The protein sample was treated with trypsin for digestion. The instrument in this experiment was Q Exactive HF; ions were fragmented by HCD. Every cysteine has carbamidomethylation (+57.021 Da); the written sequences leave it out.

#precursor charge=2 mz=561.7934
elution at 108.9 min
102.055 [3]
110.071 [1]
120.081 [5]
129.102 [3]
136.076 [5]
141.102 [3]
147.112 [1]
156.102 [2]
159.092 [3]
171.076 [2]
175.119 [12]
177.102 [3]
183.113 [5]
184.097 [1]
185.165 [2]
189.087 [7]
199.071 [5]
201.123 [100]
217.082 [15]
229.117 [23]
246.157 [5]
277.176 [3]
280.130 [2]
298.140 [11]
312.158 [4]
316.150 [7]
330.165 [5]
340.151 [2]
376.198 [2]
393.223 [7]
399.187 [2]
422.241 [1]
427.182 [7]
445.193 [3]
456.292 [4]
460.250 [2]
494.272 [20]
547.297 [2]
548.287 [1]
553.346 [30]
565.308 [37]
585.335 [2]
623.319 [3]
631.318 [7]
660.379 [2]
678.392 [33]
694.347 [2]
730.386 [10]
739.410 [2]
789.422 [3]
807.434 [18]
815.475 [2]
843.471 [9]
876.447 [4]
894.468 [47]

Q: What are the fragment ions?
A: [(175.119, "y1"), (246.157, "y2"), (393.223, "y3"), (494.272, "y4"), (565.308, "y5"), (678.392, "y6"), (807.434, "y7"), (894.468, "y8"), (229.117, "b2"), (316.150, "b3"), (445.193, "b4"), (376.198, "y3-NH3"), (547.297, "y5-H2O"), (548.287, "y5-NH3"), (660.379, "y6-H2O"), (789.422, "y7-H2O"), (298.140, "b3-H2O"), (427.182, "b4-H2O"), (201.123, "a2"), (189.087, "internal SE-CO"), (199.071, "internal SE-H2O"), (217.082, "internal SE"), (330.165, "internal LSE"), (102.055, "immonium E"), (120.081, "immonium F")]

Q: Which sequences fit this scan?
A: DLSELATFAR [confident, 99%]